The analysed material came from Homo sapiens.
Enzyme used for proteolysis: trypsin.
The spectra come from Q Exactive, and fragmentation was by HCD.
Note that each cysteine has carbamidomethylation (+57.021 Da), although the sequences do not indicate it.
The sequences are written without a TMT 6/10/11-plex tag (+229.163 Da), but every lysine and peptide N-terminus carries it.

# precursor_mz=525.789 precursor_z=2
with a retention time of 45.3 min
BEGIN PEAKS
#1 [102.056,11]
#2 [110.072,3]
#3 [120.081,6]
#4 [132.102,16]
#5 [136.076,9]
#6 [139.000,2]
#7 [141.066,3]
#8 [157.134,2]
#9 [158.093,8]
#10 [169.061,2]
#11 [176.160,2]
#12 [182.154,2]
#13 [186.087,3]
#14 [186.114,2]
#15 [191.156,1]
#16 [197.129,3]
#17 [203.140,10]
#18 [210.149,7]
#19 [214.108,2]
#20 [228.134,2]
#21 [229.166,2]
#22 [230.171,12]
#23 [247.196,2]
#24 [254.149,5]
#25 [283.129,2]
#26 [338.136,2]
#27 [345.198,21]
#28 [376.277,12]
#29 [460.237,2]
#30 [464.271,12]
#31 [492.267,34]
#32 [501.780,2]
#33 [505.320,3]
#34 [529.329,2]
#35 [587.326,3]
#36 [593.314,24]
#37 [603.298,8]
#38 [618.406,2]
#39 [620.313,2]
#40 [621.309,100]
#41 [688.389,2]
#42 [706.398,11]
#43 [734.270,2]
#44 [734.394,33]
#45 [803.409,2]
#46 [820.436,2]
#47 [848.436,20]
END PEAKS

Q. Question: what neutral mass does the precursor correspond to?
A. The value is 1049.563 Da, the product of (m/z − 1.00728) and 2.

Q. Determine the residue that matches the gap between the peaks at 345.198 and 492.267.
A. The peaks are 147.069 apart, matching phenylalanine (F) with residue mass 147.068.

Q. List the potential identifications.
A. {"DFELNAL": 0.98}

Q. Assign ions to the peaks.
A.
  102.056 imm E
  120.081 imm F
  132.102 y(1)
  158.093 internal-NA-CO
  186.087 internal-NA
  203.140 y(2)
  228.134 internal-LN
  230.171 tag ion
  345.198 b(1)
  464.271 a(2)
  492.267 b(2)
  593.314 a(3)
  603.298 b(3)-H2O
  621.309 b(3)
  706.398 a(4)
  734.394 b(4)
  820.436 a(5)
  848.436 b(5)

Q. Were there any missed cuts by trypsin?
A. No site was missed.

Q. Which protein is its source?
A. Myosin-7 (MYH7, P12883), residues 1084 to 1090.

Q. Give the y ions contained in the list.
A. y1 and y2.